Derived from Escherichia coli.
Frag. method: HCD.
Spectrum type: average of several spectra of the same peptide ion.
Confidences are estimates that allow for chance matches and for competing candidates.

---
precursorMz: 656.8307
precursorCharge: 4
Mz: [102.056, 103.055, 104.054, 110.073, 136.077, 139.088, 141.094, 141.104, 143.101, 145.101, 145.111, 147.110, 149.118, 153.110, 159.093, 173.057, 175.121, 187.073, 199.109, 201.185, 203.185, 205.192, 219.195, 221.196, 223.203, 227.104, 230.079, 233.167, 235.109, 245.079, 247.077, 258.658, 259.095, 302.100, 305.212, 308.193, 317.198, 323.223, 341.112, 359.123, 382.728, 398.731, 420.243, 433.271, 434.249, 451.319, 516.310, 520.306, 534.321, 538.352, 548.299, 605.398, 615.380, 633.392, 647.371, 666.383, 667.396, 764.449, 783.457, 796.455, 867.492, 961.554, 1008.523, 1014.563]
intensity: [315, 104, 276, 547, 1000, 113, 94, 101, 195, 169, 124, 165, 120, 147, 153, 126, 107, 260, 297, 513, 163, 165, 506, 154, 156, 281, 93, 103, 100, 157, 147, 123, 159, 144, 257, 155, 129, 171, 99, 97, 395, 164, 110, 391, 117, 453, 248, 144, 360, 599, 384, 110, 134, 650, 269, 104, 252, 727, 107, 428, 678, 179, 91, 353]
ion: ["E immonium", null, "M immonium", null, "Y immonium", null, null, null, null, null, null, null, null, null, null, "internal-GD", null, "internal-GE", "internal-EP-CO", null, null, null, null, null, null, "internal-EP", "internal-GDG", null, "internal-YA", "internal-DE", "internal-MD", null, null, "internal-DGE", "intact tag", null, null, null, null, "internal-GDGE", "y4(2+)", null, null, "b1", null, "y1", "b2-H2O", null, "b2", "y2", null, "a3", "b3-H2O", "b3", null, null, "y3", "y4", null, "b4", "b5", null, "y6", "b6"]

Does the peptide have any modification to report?
Yes, namely an iTRAQ 8-plex tag on the N-terminus and an iTRAQ 8-plex tag on K18.

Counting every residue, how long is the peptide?
A total of 18 residues.

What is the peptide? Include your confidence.
[+304.2054]-QTVYAFLGDGEMDEPESK[+304.2054] - 99%

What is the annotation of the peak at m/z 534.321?
You are looking at b2 at m/z 534.321, which corresponds to the first 2 residues (QT), charge 1+.

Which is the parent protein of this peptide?
Pyruvate dehydrogenase E1 component (aceE, P0AFG8), residues 223 to 240.

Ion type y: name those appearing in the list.
y1, y2, y3, y4 and y6.